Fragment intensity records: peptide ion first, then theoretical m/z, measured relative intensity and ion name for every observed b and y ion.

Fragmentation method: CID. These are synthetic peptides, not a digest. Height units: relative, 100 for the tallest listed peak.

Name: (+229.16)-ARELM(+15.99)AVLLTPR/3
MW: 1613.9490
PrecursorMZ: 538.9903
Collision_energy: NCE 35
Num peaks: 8
486.303 67 y4+
508.792 33 b7++
565.334 67 b8++
599.388 100 y5+
621.876 67 b9++
672.400 100 b10++
698.456 67 y6+
699.435 33 b4+

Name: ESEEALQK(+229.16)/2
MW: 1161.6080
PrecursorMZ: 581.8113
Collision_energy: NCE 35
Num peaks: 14
344.731 5 y4++
346.124 3 b3+
376.276 95 y1+
409.253 2 y5++
473.774 5 y6++
475.167 7 b4+
504.334 100 y2+
517.290 8 y7++
546.204 20 b5+
617.418 38 y3+
659.288 32 b6+
688.456 21 y4+
787.347 26 b7+
817.498 9 y5+

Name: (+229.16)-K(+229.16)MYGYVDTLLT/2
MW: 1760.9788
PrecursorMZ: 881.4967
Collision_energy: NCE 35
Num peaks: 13
551.312 3 b5++
587.428 2 b1+
600.846 6 b6++
658.360 37 b7++
708.883 40 b8++
718.469 2 b2+
765.426 100 b9++
821.968 75 b10++
1101.617 2 b5+
1200.685 3 b6+
1315.712 2 b7+
1416.760 1 b8+
1529.844 1 b9+

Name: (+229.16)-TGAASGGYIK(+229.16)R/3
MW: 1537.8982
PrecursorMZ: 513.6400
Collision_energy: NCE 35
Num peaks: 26
175.119 15 y1+
266.692 2 y2++
323.234 3 y3++
331.218 8 b1+
388.239 5 b2+
404.766 5 y4++
433.276 6 y5++
459.276 19 b3+
461.787 8 y6++
505.303 26 y7++
530.314 15 b4+
532.377 5 y2+
540.822 11 y8++
576.340 5 y9++
604.851 61 y10++
617.346 10 b5+
645.461 5 y3+
674.367 19 b6+
682.901 100 b10++
731.389 35 b7+
894.452 15 b8+
922.567 3 y6+
1007.536 3 b9+
1009.599 5 y7+
1080.636 2 y8+
1208.695 3 y10+

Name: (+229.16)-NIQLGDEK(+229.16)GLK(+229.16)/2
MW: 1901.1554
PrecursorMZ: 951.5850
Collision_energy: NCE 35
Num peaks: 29
344.213 17 b1+
376.276 13 y1+
457.297 18 b2+
489.360 3 y2+
516.845 23 y5++
546.381 11 y3+
574.358 2 y6++
585.356 35 b3+
602.869 5 y7++
659.411 7 y8++
678.898 5 b8++
698.440 20 b4+
707.409 8 b9++
723.440 4 y9++
755.461 9 b5+
763.951 15 b10++
779.982 13 y10++
870.488 100 b6+
903.639 32 y4+
999.531 18 b7+
1032.682 83 y5+
1147.709 6 y6+
1204.730 44 y7+
1317.814 25 y8+
1356.789 11 b8+
1413.810 5 b9+
1445.873 10 y9+
1526.894 12 b10+
1558.957 8 y10+

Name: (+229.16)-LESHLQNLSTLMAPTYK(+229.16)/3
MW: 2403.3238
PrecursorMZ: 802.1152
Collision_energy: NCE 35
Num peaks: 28
369.223 2 y4++
376.276 5 y1+
405.240 1 b5++
469.269 2 b6++
472.297 1 b2+
526.290 4 b7++
526.804 3 y7++
539.339 4 y2+
582.832 20 b8++
626.348 9 b9++
640.387 3 y3+
677.386 12 y10++
696.388 2 b4+
733.414 28 b11++
734.408 6 y11++
737.440 83 y4+
808.477 18 y5+
809.472 10 b5+
834.453 100 b13++
933.503 1 b15++
937.530 2 b6+
939.517 19 y6+
1015.035 3 b16++
1051.573 1 b7+
1052.601 4 y7+
1153.649 2 y8+
1164.657 1 b8+
1240.681 2 y9+

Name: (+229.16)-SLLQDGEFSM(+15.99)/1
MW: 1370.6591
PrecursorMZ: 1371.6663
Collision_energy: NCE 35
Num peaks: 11
430.286 5 b2+
543.370 11 b3+
671.429 16 b4+
786.456 100 b5+
829.303 2 y7+
843.477 7 b6+
942.387 2 y8+
972.520 53 b7+
1055.471 1 y9+
1119.588 52 b8+
1206.620 41 b9+

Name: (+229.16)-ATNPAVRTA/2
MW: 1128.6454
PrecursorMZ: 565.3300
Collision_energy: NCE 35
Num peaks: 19
191.103 3 y2+
259.158 3 y5++
301.207 13 b1+
307.685 12 y6++
347.204 6 y3+
364.706 3 y7++
402.255 12 b2+
415.230 3 y8++
446.272 9 y4+
470.282 100 b7++
516.298 79 b3+
517.309 35 y5+
520.806 99 b8++
613.351 3 b4+
614.362 32 y6+
684.388 47 b5+
728.405 21 y7+
783.456 31 b6+
829.453 32 y8+

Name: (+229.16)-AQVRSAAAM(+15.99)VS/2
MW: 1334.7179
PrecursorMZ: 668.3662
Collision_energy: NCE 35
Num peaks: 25
205.118 1 y2+
301.207 5 b1+
352.154 2 y3+
386.237 2 b5++
404.703 5 y8++
421.756 10 b6++
423.191 1 y4+
429.266 6 b2+
457.274 5 b7++
492.793 15 b8++
494.228 6 y5+
528.334 4 b3+
565.265 31 y6+
566.311 89 b9++
615.845 100 b10++
652.297 4 y7+
684.435 3 b4+
771.467 2 b5+
808.398 2 y8+
842.505 5 b6+
907.467 2 y9+
913.542 4 b7+
984.579 7 b8+
1035.525 3 y10+
1131.614 4 b9+

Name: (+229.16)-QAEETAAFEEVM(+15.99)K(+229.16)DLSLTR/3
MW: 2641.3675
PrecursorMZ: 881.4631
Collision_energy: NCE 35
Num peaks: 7
589.367 67 y5+
687.351 17 b4+
859.436 50 b6+
930.473 17 b7+
1027.511 100 b14++
1143.080 33 y18++
1234.635 17 b18++

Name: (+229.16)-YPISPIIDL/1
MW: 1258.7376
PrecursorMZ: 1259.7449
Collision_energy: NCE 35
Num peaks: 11
393.234 14 b1+
490.286 4 b2+
570.350 14 y5+
603.370 21 b3+
657.382 6 y6+
690.402 45 b4+
787.455 2 b5+
867.519 36 y8+
900.539 34 b6+
1013.623 42 b7+
1128.650 100 b8+

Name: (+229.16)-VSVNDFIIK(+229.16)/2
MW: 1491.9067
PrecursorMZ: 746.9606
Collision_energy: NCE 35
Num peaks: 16
329.239 46 b1+
375.260 4 y4++
376.276 74 y1+
416.271 37 b2+
489.360 67 y2+
515.339 28 b3+
602.444 27 y3+
629.382 32 b4+
749.512 100 y4+
864.539 18 y5+
891.477 34 b6+
978.582 42 y6+
1004.561 52 b7+
1077.651 15 y7+
1117.646 48 b8+
1164.683 71 y8+

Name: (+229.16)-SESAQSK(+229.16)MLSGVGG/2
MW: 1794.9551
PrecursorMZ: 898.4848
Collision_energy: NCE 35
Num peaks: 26
317.202 2 b1+
446.245 8 b2+
533.277 6 b3+
588.835 12 b7++
596.831 1 y10++
604.314 4 b4+
620.307 1 y7+
654.355 33 b8++
710.897 42 b9++
732.373 11 b5+
740.387 7 y13++
754.413 42 b10++
782.924 73 b11++
819.405 24 b6+
832.458 100 b12++
860.969 55 b13++
977.565 3 y8+
1064.597 7 y9+
1176.662 5 b7+
1192.656 5 y10+
1263.693 3 y11+
1307.703 3 b8+
1350.725 7 y12+
1420.787 2 b9+
1479.767 3 y13+
1507.819 2 b10+